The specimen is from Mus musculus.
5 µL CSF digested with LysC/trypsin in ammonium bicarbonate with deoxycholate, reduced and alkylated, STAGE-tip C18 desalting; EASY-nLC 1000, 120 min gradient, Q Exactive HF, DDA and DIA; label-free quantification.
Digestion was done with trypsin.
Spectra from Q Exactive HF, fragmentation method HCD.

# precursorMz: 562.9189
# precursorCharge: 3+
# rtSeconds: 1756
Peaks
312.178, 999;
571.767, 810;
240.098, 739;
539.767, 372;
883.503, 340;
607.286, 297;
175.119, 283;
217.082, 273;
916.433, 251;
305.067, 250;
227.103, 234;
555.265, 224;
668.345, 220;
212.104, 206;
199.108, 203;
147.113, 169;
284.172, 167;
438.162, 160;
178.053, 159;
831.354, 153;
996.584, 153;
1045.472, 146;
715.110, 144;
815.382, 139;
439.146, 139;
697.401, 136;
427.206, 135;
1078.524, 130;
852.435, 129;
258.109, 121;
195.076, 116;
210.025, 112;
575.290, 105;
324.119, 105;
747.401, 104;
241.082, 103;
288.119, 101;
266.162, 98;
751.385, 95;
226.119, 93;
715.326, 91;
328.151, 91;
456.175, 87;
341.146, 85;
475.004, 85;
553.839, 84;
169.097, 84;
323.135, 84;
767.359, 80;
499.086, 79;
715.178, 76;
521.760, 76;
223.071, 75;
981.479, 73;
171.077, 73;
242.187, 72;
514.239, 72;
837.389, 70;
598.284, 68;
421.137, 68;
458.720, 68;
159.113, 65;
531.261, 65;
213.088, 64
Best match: EQTDAPETM[+15.9949]LQDHR
Posterior probability: 99%
Could also be: none
Molecular formula: C67H107N21O28S
Precursor mass error: +2.0 ppm
Species: Mus musculus
Measured neutral mass: 1685.735 Da
Order not fixed by the main ion series: E1-Q2, T3-D4
Peak labels: 169.097 = AP internal, 175.119 = y1, 199.108 = PE-CO internal, 217.082 = TD internal, 227.103 = PE internal, 240.098 = b2-H2O, 241.082 = b2-NH3, 258.109 = b2, 288.119 = TDA internal, 312.178 = y2, 328.151 = PET internal, 341.146 = b3-H2O, 427.206 = y3, 456.175 = b4-H2O, 458.720 = y7²⁺, 514.239 = y8-H2O²⁺, 539.767 = y9-CH4SO²⁺, 555.265 = y4, 571.767 = y9²⁺, 575.290 = y10-CH4SO²⁺, 598.284 = y10-H2O²⁺, 607.286 = y10²⁺, 668.345 = y5, 715.326 = y12²⁺, 751.385 = y6-CH4SO, 815.382 = y6, 852.435 = y7-CH4SO, 916.433 = y7, 981.479 = y8-CH4SO, 1045.472 = y8, 1078.524 = y9-CH4SO